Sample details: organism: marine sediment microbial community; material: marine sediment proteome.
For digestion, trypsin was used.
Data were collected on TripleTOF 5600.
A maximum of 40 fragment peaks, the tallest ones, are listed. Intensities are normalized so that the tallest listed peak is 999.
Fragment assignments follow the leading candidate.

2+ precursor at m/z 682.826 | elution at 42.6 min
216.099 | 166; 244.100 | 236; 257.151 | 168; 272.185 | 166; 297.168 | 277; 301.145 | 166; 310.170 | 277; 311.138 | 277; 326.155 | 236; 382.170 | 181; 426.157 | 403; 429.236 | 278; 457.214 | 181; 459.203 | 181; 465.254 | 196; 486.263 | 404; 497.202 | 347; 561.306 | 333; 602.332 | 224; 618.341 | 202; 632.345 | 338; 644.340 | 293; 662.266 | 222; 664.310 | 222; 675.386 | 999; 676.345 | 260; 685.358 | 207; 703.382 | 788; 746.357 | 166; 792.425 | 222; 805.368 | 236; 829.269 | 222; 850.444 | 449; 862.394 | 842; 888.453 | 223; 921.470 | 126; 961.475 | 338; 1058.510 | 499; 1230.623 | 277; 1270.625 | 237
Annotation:
ion	m/z
y_5	561.306
y_6 +A	632.345
y_7 +A	703.382
y_8 +F	850.444
y_9 +A	921.470
b_6	662.266
y_7-H2O	685.358
b_3-H2O	311.138
b_4-H2O	426.157
b_5-H2O	497.202
Sequence: EAQDAFAAASQQK
Estimated confidence: 0.90
Next best: nothing close
Formula: C57H89N17O22 | Explained intensity: 29% | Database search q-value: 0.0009 | Order not fixed by the main ion series: E1-D4, A9-K13